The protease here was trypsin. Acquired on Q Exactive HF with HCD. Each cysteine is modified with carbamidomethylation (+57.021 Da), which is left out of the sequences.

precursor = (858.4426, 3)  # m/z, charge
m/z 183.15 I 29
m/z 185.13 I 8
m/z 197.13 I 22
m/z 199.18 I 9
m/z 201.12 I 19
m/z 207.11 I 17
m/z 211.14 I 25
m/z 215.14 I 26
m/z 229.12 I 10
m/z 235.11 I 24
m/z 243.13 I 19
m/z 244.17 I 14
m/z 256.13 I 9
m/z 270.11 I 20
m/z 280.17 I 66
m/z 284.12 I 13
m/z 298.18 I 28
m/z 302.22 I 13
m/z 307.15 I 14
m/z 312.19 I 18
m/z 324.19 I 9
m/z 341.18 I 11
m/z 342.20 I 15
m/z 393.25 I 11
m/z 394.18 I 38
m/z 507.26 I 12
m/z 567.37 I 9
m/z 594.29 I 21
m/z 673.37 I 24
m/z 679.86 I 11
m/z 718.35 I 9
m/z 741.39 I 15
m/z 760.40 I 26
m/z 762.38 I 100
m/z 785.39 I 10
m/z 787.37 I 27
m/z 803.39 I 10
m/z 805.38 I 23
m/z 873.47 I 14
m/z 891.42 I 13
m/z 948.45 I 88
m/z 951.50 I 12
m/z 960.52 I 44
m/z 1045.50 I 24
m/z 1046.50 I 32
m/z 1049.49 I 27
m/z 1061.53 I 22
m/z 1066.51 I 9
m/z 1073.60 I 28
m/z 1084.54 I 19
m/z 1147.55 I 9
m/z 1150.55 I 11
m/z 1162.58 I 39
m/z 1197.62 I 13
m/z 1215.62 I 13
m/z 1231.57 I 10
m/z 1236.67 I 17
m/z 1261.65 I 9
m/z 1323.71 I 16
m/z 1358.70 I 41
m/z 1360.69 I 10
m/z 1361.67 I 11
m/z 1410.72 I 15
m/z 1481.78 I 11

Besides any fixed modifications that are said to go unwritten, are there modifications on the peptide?
The answer is yes: oxidation on M4.

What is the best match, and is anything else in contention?
- EVVM[+15.9949]TQTPLSLPVTLGEPASISCK - 99%

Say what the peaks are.
| m/z | ion |
|---|---|
| 307.15 | y2 |
| 394.18 | y3 |
| 507.26 | y4 |
| 594.29 | y5 |
| 762.38 | y7 |
| 891.42 | y8 |
| 948.45 | y9 |
| 1061.53 | y10 |
| 1162.58 | y11 |
| 1261.65 | y12 |
| 1358.70 | y13 |
| 679.86 | y13++ |
| 229.12 | b2 |
| 805.38 | b7 |
| 1215.62 | b11 |
| 787.37 | b7-H2O |
| 1084.54 | b10-H2O |
| 1197.62 | b11-H2O |
| 201.12 | a2 |
| 256.13 | PAS internal |
| 280.17 | PLS-H2O internal |
| 284.12 | GEP internal |
| 298.18 | PLS internal |
| 312.19 | TPL internal |

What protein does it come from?
Ig-like domain-containing protein (A0A452R8L2, Ursus americanus), residues 1 to 24; number of other genes with the same peptide: 1.

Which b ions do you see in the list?
b2, b7 and b11.

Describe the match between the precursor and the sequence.
Error in ppm: -2.7 (calculated m/z 858.4449).